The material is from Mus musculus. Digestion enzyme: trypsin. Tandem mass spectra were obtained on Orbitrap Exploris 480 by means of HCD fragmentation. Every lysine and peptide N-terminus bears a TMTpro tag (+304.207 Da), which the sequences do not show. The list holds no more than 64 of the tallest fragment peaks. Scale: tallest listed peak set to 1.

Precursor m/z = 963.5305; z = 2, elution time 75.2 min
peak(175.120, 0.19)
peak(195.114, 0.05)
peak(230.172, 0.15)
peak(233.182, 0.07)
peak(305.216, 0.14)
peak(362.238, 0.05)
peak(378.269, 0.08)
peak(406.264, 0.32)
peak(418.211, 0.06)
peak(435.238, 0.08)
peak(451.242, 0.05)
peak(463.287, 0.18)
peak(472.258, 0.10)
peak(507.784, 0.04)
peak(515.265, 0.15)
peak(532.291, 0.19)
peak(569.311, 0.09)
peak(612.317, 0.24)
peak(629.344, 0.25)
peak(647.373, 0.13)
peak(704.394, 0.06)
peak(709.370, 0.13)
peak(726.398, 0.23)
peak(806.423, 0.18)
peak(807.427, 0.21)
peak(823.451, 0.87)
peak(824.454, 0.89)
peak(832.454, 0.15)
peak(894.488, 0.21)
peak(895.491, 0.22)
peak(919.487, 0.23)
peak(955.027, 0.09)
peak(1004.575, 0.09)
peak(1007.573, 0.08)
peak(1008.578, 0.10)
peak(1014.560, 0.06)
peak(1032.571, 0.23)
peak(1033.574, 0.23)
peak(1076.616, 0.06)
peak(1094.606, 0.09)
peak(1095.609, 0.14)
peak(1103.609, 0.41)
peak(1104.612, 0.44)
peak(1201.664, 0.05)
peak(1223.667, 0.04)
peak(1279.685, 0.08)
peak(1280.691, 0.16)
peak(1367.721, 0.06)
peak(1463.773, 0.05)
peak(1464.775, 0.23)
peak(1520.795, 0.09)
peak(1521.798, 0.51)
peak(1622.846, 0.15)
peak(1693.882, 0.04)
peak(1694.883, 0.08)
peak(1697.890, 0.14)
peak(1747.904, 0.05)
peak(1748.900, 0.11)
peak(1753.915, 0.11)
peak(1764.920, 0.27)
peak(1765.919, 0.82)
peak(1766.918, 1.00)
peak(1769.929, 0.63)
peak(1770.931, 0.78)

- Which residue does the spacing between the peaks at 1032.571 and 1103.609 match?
  That is a gap of 71.038, so it matches alanine (A) (residue mass 71.037).

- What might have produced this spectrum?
  TGPSGQSLAPPPPPYR
Probability: 0.99
Next best: -

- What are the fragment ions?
  175.12: y1, 435.24: y3, 532.29: y4, 629.34: y5, 726.40: y6, 823.45: y7, 894.49: y8, 1007.57: y9, 1094.61: y10, 1279.69: y12, 1463.77: y14, 1520.80: y15, 406.26: b1, 463.29: b2, 647.37: b4, 704.39: b5, 832.45: b6, 919.49: b7, 1032.57: b8, 1103.61: b9, 418.21: y3-NH3, 515.27: y4-NH3, 612.32: y5-NH3, 709.37: y6-NH3, 806.42: y7-NH3, 1014.56: b8-H2O, 1280.69: b11-NH3, 378.27: a1, 1004.58: a8, 305.22: cleaved tag, 824.45: y7 13C, 895.49: y8 13C, 1033.57: b8 13C, 1104.61: b9 13C